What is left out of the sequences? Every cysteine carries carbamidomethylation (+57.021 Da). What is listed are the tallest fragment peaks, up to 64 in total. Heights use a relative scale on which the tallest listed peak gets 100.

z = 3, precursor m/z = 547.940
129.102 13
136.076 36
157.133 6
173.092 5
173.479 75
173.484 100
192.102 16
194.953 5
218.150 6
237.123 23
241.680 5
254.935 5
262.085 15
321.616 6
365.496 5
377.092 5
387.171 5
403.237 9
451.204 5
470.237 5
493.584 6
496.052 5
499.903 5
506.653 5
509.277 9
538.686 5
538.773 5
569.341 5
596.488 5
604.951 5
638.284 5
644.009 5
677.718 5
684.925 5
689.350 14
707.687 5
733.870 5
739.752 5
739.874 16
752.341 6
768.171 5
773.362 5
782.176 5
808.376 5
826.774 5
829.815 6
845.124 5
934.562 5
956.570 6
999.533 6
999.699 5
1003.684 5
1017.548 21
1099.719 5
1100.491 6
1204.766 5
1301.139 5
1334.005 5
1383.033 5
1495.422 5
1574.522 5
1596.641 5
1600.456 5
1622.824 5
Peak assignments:
129.10,y1-H2O
136.08,imm. Y
218.15,y2
237.12,a2
262.09,int GGM(+15.99)
403.24,y7(2+)
493.58,y14(3+)
509.28,y9(2+)
569.34,y5
689.35,y13(2+)
739.87,y14(2+)
999.53,y9-H2O
1017.55,y9
Sequence: YTGGM(+15.99)VPDVHHTIAK (prob. 0.90)
Mods: oxidation on M5
Chemical formula: C72H112N20O22S
Monoisotopic mass: 1640.7981 Da
Explained intensity: 29%
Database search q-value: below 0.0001
From protein: Uncharacterized protein (CHLRE_17g699600v5, A8IQL7)
Location: 270-284
Species: Chlamydomonas reinhardtii
Neutral mass: 1640.798 Da
Stretches of unproven order: G3-V6, P7-D8, V9-H10, H11-I13, A14-K15

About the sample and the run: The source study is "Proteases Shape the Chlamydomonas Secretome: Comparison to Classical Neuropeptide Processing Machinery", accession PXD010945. Species sampled: Chlamydomonas reinhardtii. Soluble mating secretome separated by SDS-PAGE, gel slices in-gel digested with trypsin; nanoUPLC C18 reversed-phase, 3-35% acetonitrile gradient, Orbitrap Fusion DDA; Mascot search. Experimental condition: material: soluble secretome of mating gametes; extract: SDS-PAGE gel slice, tryptic digest. Digestion: trypsin. Instrument: Orbitrap Fusion; fragmentation: HCD.